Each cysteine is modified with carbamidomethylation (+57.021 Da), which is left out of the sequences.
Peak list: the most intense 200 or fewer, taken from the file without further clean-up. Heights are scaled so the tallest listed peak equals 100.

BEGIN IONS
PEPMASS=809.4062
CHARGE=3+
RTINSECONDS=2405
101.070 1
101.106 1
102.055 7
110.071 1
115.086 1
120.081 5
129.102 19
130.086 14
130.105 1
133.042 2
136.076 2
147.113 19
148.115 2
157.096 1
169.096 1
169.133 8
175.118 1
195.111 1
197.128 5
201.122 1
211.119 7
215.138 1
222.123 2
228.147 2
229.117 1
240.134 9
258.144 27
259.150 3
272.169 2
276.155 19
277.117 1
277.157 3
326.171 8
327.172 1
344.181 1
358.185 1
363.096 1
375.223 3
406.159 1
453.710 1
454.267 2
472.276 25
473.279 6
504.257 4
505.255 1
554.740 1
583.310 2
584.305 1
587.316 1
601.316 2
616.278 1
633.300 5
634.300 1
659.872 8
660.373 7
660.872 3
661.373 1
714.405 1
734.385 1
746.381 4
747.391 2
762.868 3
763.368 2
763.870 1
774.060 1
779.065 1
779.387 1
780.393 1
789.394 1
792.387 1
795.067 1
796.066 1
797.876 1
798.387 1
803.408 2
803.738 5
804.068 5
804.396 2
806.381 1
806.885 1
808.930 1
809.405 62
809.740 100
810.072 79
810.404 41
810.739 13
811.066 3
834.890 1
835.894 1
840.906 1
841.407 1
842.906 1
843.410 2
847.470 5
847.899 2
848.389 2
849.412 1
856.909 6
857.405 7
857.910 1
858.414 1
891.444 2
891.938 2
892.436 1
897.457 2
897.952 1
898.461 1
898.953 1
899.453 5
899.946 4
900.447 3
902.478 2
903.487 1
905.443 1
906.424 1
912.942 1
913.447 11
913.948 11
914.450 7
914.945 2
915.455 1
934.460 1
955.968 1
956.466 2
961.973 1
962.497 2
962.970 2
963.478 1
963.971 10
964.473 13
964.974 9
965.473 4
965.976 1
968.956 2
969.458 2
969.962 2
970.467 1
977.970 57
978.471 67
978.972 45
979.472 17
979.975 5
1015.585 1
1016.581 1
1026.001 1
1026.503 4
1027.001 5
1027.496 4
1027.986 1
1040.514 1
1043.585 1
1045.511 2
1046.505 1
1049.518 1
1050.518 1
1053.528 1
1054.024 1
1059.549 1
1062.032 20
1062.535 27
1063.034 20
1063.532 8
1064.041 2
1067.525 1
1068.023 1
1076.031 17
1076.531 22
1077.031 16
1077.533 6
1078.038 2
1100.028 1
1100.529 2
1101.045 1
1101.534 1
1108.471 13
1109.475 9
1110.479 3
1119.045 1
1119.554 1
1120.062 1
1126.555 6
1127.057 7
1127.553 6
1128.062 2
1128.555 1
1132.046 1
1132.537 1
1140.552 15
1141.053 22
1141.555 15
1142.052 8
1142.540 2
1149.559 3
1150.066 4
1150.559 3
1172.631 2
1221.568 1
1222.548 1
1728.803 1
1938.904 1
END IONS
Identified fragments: y1 147.113, y2 276.155, y3 375.223, y4 472.276, y5 601.316, y6 714.405, y8 902.478, y11^2+ 659.872, y14^2+ 840.906, y15^2+ 897.457, y16^2+ 961.973, y18^2+ 1100.028, b2 228.147, b4 504.257, b5 633.300, b6 746.381, b7 906.424, b7^2+ 453.710, b9 1108.471, b9^2+ 554.740, b10 1221.568, b12^2+ 762.868, b13^2+ 806.381, b14^2+ 856.909, b15^2+ 913.447, b16^2+ 977.970, b17^2+ 1026.503, b18^2+ 1076.031, b19^2+ 1140.552, y1-H2O 129.102, y1-NH3 130.086, y2-H2O 258.144, y4-H2O 454.267, y5-H2O 583.310, b2-NH3 211.119, b3-NH3 358.185, b5-NH3 616.278, b13-NH3^2+ 797.876, b14-H2O^2+ 847.899, b14-NH3^2+ 848.389, b16-H2O^2+ 968.956, b18-NH3^2+ 1067.525, b19-NH3^2+ 1132.046, precursor-H2O^3+ 803.408, precursor-NH3^3+ 803.738, precursor^3+ 809.405, int. PV-CO 169.133, int. PV 197.128, int. DL-CO 201.122, int. TL 215.138, int. DL 229.117, int. FE 277.117, int. EPV 326.171, int. TLE 344.181, int. CSD 363.096, int. FEE 406.159, imm(K) 101.106, imm(E) 102.055, imm(F) 120.081, imm(C(cam)) 133.042, y1-H2O 13C 130.105, y1 13C 148.115, y2-H2O 13C 259.150, y2 13C 277.157, int. EPV 13C 327.172, y4 13C 473.279, b5 13C 634.300, y11^2+ 13C 660.373, y11^2+ 13C2 660.872, y11^2+ 13C3 661.373, b6 13C 747.391, b12^2+ 13C 763.368, b12^2+ 13C2 763.870, precursor-NH3^3+ 13C 804.068, precursor-NH3^3+ 13C2 804.396, b13^2+ 13C 806.885, precursor^3+ 13C 809.740, precursor^3+ 13C2 810.072, precursor^3+ 13C3 810.404, y14^2+ 13C 841.407, b14^2+ 13C 857.405, b14^2+ 13C2 857.910, b14^2+ 13C3 858.414, y15^2+ 13C 897.952, y15^2+ 13C2 898.461, y8 13C 903.487, b15^2+ 13C 913.948, b15^2+ 13C2 914.450, b15^2+ 13C3 914.945, b16-H2O^2+ 13C 969.458, b16-H2O^2+ 13C2 969.962, b16-H2O^2+ 13C3 970.467, b16^2+ 13C 978.471, b16^2+ 13C2 978.972, b16^2+ 13C3 979.472, b17^2+ 13C 1027.001, b17^2+ 13C2 1027.496, b18-NH3^2+ 13C 1068.023, b18^2+ 13C 1076.531, b18^2+ 13C2 1077.031, b18^2+ 13C3 1077.533, y18^2+ 13C 1100.529, b9 13C 1109.475, b9 13C2 1110.479, b19^2+ 13C 1141.053, b19^2+ 13C2 1141.555, b19^2+ 13C3 1142.052
Best candidate: ARFEELCSDLFRSTLEPVEK
ID confidence: high
Modified residues: only the fixed ones
Elemental formula: C106H168N28O35S
Theoretical neutral mass: 2425.1948 Da
Share of listed intensity explained: 78%
Cleavages seen: 15 of 19

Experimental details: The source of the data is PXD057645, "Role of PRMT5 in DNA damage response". The biological source of the sample is Homo sapiens. Recorded for this sample: treatment: untreated. The protein sample was treated with trypsin for digestion. Acquired on Orbitrap Exploris 240 with HCD.